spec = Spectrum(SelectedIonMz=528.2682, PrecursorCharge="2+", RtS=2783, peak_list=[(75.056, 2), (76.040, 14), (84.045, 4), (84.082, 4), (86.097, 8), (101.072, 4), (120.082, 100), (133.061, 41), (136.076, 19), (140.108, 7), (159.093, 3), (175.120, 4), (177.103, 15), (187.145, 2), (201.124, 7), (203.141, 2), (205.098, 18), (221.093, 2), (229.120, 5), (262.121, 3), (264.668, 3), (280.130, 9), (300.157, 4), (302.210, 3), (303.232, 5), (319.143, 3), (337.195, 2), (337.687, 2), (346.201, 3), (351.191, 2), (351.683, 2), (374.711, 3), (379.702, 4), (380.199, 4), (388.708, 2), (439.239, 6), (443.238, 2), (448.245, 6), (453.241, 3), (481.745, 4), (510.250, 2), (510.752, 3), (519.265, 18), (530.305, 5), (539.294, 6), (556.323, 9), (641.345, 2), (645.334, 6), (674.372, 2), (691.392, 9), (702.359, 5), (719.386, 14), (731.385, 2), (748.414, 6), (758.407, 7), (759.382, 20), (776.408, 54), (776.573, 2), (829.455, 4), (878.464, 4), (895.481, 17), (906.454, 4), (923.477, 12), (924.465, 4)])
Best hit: QGRTLYGFGG
Probability: 99%
Calculated monoisotopic mass: 1054.5196 Da | Precursor mass error: +2.1 ppm | Explained intensity: 78% | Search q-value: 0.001 | Source protein: Histone H4 (H4C1, P62805) | Organism: Homo sapiens | Precursor neutral mass: 1054.522 Da | Residues the ladder does not order: Q1-T4
Annotated peaks:
76.040,y1
133.061,y2
280.130,y3
443.238,b4
556.323,b5
719.386,b6
776.408,b7
388.708,b7 2+
923.477,b8
262.121,y3-H2O
319.143,y4-H2O
539.294,b5-NH3
702.359,b6-NH3
351.191,b6-H2O 2+
351.683,b6-NH3 2+
759.382,b7-NH3
379.702,b7-H2O 2+
906.454,b8-NH3
453.241,b8-H2O 2+
481.745,b9-H2O 2+
101.072,a1
691.392,a6
748.414,a7
895.481,a8
519.265,prec-H2O 2+
177.103,internal GF-CO
205.098,internal GF
221.093,internal YG
84.045,imm(Q-NH3)
86.097,imm(L/I)
120.082,imm(F)
136.076,imm(Y)

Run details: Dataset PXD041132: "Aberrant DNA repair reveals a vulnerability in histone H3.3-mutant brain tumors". Origin (species): Homo sapiens. The digesting enzyme was trypsin. Precursors were fragmented using HCD; instrument: Q Exactive HF.